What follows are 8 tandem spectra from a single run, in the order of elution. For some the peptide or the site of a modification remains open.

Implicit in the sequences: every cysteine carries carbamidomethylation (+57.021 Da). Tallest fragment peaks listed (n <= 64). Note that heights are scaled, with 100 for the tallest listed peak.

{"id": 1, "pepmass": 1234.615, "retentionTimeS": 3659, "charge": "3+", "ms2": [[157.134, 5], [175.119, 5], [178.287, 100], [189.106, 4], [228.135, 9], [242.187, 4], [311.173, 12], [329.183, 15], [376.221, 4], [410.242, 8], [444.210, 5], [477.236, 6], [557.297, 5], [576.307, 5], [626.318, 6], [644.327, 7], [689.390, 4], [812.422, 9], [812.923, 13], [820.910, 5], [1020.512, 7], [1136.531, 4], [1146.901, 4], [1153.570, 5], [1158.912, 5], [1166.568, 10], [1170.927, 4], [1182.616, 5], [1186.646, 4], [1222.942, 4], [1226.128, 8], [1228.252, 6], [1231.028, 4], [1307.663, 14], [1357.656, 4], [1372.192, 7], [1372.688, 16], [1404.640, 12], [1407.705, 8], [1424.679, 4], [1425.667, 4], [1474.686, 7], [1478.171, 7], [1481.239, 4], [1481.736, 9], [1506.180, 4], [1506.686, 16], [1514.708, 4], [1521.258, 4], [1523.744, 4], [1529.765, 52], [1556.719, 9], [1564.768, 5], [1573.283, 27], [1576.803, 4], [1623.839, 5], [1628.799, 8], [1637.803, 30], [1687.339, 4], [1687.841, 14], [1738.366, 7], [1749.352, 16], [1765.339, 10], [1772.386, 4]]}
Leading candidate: no confident match
Neutral mass: 3700.823 Da

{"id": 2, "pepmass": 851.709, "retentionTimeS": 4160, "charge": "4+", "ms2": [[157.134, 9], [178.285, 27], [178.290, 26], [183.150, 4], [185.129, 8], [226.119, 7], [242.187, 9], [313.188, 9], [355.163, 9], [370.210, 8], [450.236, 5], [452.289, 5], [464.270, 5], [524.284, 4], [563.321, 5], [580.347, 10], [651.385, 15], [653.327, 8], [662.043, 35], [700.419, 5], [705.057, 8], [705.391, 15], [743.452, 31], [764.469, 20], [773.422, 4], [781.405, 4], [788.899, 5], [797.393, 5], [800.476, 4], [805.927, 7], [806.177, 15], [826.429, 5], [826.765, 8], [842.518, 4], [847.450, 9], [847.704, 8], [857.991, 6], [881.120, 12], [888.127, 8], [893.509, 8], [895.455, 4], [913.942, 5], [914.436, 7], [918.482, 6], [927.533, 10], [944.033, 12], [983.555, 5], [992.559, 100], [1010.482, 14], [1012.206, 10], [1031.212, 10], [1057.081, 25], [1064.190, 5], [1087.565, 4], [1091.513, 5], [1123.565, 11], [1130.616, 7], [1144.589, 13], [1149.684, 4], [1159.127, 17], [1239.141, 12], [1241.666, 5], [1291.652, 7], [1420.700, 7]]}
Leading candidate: unknown
Neutral mass: 3402.807 Da

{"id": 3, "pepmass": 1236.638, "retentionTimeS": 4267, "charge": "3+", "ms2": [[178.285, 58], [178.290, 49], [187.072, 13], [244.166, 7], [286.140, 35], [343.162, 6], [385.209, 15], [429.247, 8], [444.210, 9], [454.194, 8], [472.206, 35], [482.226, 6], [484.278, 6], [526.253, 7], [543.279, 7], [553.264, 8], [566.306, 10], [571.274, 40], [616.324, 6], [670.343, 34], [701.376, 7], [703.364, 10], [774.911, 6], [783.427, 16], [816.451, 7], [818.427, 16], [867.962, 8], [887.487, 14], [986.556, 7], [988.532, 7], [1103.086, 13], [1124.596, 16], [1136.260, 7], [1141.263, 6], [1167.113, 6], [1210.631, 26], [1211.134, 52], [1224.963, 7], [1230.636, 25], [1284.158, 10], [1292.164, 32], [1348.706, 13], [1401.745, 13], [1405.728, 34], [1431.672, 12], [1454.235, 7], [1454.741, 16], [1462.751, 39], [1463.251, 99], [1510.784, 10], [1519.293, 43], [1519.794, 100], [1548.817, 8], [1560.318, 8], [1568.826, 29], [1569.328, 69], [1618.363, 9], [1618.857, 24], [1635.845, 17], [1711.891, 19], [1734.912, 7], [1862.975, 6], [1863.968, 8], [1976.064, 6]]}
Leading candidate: DAVGEVVLNNLYSQTQLQVSFGINMVALHHGQPK as its M+1 isotope, 75%; else DAVGEVVLN(+0.98)NLYSQTQLQVSFGINMVALHHGQPK, 15%
Neutral mass: 3706.892 Da (M+1 peak)
Peak identities (best match): 187.07: b2; 244.17: y2; 286.14: b3; 343.16: b4; 385.21: internal-VGEV; 429.25: y4; 444.21: a5; 454.19: b5-H2O; 472.21: b5; 543.28: a6; 553.26: b6-H2O; 566.31: y5; 571.27: b6; 616.32: y11²⁺; 670.34: b7; 701.38: y13²⁺; 703.36: y6; 774.91: y14²⁺; 783.43: b8; 816.45: y7; 818.43: y15²⁺; 867.96: y16²⁺; 887.49: y8; 986.56: y9; 988.53: y18²⁺; 1103.09: y20²⁺; 1124.60: b11; 1141.26: y31³⁺; 1167.11: y21²⁺; 1210.63: y22²⁺; 1211.13: y22²⁺ iso1; 1230.64: precursor-NH3³⁺; 1292.16: y23²⁺; 1348.71: y24²⁺; 1401.75: y13; 1405.73: y25²⁺; 1454.24: y26-NH3²⁺; 1454.74: y26-NH3²⁺ iso1; 1462.75: y26²⁺; 1463.25: y26²⁺ iso1; 1510.78: y27-NH3²⁺; 1519.29: y27²⁺; 1519.79: y27²⁺ iso1; 1548.82: y14; 1560.32: y28-NH3²⁺; 1568.83: y28²⁺; 1569.33: y28²⁺ iso1; 1618.36: y29²⁺; 1618.86: y29²⁺ iso1; 1635.85: y15; 1734.91: y16; 1862.98: y17; 1863.97: y17 iso1; 1976.06: y18

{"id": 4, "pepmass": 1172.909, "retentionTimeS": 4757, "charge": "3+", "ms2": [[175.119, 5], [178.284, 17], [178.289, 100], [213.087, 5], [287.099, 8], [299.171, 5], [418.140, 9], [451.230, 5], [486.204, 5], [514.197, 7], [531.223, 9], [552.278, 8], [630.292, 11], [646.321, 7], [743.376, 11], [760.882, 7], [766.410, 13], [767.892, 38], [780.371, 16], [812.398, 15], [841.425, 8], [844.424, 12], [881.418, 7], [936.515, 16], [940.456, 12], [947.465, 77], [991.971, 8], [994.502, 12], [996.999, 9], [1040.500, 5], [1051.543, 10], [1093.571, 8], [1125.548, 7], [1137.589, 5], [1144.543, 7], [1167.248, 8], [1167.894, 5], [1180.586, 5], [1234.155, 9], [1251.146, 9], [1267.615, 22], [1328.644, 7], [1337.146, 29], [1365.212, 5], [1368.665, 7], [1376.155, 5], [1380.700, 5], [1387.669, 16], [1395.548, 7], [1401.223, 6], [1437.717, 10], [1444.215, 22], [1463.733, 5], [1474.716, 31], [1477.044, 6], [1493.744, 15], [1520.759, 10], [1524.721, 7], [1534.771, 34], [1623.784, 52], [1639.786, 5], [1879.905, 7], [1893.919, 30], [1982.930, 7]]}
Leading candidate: none found
Neutral mass: 3515.705 Da

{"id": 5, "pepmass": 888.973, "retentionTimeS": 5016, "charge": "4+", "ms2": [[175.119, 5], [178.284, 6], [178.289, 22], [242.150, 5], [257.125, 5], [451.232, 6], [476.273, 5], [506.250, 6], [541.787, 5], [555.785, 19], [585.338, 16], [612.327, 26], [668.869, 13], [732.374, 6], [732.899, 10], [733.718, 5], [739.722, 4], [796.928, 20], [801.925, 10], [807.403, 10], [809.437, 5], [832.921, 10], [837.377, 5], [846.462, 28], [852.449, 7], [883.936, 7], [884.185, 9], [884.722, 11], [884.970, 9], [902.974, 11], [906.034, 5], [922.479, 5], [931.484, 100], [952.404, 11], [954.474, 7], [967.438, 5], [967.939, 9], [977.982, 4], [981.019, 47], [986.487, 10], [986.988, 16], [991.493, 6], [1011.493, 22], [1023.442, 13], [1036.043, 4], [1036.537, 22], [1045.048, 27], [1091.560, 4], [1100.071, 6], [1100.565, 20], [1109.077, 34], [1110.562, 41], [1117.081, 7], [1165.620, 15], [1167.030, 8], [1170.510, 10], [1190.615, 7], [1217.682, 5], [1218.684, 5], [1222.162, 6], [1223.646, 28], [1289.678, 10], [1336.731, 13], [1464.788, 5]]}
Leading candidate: VLDHQDVFGVLLQQVGTTGE(+14.02)IHDYTALISELK, 35%
Neutral mass: 3551.863 Da
Peak identities: 242.15: internal-LQ; 257.13: internal-QQ; 451.23: internal-GE(+14.02)IH; 476.27: y4; 506.25: b9²⁺; 555.79: b10²⁺; 612.33: b11²⁺; 668.87: b12²⁺; 732.90: b13²⁺; 739.72: y20³⁺; 796.93: b14²⁺; 801.93: y14²⁺; 807.40: b7; 846.46: b15²⁺; 852.45: y15²⁺; 884.72: precursor-NH3⁴⁺; 884.97: precursor-NH3⁴⁺ iso1; 902.97: y16²⁺; 922.48: y17-H2O²⁺; 931.48: y17²⁺; 954.47: b8; 981.02: y18²⁺; 1011.49: b9; 1036.04: y19-H2O²⁺; 1036.54: y19-NH3²⁺; 1045.05: y19²⁺; 1100.07: y20-H2O²⁺; 1100.57: y20-NH3²⁺; 1109.08: y20²⁺; 1110.56: b10; 1165.62: y21²⁺; 1222.16: y22²⁺; 1223.65: b11; 1289.68: y11; 1336.73: b12; 1464.79: b13

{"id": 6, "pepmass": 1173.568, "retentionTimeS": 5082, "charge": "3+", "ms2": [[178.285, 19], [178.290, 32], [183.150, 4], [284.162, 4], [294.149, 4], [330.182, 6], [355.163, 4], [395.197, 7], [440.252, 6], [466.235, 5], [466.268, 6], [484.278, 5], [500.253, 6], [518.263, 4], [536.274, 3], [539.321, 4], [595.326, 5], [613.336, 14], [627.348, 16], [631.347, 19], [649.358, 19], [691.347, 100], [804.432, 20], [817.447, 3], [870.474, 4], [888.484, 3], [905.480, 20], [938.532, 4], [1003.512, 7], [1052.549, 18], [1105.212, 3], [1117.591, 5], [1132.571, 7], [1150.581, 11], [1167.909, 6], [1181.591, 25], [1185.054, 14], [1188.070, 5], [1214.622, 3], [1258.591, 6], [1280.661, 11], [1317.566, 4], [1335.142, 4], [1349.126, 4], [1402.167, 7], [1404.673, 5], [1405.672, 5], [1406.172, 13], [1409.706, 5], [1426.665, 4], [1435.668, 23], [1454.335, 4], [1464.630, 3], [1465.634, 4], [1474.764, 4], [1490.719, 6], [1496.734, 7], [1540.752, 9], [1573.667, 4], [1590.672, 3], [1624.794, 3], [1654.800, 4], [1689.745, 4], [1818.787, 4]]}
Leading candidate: FSLSTLPAADFPNLDDW(+3.99)QSEVEFTLPQATM(+15.99)K, 85%
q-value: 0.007 | Neutral mass: 3517.682 Da
Peak identities: 294.15: y2; 330.18: b3-H2O; 355.16: internal-PAAD; 395.20: y3; 440.25: internal-TLPQ; 466.24: y4; 518.26: b5-H2O; 536.27: b5; 627.35: y6-CH4SO; 631.35: b6-H2O; 649.36: b6; 691.35: y6; 804.43: y7; 817.45: b8; 870.47: b9-H2O; 888.48: b9; 905.48: y8; 1003.51: b10; 1052.55: y9; 1117.59: y10-CH4SO; 1132.57: b11-H2O; 1150.58: b11; 1181.59: y10; 1185.05: y20²⁺; 1258.59: y21²⁺; 1280.66: y11; 1409.71: y12; 1426.67: y25-H2O²⁺; 1435.67: y25²⁺; 1474.76: b14; 1496.73: y13; 1624.79: y14

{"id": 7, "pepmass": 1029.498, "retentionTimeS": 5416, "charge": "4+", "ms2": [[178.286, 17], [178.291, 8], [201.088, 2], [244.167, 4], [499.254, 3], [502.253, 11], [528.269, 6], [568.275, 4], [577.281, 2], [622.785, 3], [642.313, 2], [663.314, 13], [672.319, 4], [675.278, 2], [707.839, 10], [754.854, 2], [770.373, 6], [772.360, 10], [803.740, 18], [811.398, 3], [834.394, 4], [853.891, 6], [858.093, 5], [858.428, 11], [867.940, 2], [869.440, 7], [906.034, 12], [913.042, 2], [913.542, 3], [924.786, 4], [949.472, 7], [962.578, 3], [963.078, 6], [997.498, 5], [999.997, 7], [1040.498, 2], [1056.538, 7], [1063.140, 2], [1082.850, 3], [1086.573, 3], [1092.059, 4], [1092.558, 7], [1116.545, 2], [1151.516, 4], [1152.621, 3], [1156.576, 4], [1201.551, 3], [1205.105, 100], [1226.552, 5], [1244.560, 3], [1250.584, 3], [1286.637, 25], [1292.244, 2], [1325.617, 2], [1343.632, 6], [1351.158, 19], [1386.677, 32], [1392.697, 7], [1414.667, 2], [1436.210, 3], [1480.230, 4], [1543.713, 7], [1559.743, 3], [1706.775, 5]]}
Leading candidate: IEDGINQVQCSVAEYPEAITYLLEQYDRVEAEE(+14.02)AR, 15%; else IEDGINQVQCSVAEYPEAITYLLEQYDRVE(+14.02)AEEAR, 15%; else IEDGINQVQCSVAEYPEAITYLLEQYDRVEAE(+14.02)EAR, 15%; else IEDGINQVQCSVAEYPEAITYLLE(+14.02)QYDRVEAEEAR, 15%
Neutral mass: 4113.963 Da
Peak identities (best match): 201.09: internal-AE; 528.27: b5; 642.31: b6; 754.85: y12²⁺; 770.37: b7; 803.74: y20³⁺; 811.40: y13²⁺; 858.09: y21³⁺; 858.43: y21³⁺ iso1; 867.94: y14²⁺; 869.44: b8; 924.79: y23³⁺; 949.47: y15²⁺; 997.50: b9; 1000.00: y16²⁺; 1056.54: y17²⁺; 1082.85: y27³⁺; 1092.06: y18²⁺; 1092.56: y18²⁺ iso1; 1156.58: y19²⁺; 1205.11: y20²⁺; 1226.55: b11-H2O; 1244.56: b11; 1286.64: y21²⁺; 1325.62: b12-H2O; 1343.63: b12; 1351.16: y22²⁺; 1386.68: y23²⁺; 1414.67: b13; 1436.21: y24²⁺; 1543.71: b14; 1559.74: y26²⁺; 1706.78: b15

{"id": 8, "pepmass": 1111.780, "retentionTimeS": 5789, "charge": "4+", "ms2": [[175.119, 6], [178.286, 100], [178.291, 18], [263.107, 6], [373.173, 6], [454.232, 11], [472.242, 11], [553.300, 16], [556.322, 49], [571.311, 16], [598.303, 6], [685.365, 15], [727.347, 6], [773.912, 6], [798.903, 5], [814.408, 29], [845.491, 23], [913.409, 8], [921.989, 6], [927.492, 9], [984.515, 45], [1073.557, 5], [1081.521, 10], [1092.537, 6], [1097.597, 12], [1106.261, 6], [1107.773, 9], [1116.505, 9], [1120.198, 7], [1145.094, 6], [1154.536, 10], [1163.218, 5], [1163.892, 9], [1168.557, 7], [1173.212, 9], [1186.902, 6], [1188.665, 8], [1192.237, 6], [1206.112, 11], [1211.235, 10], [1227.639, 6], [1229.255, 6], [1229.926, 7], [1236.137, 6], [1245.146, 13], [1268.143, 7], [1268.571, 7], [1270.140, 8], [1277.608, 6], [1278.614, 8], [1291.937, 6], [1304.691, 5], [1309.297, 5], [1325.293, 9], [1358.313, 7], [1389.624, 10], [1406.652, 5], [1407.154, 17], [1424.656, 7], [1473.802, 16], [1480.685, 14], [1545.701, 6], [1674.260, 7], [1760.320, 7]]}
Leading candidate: none found
Neutral mass: 4443.091 Da

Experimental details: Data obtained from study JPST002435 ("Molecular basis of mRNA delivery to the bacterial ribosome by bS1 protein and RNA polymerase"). Species: Escherichia coli. Enzyme: trypsin. Spectra were acquired by HCD fragmentation; the instrument was Orbitrap Fusion Lumos.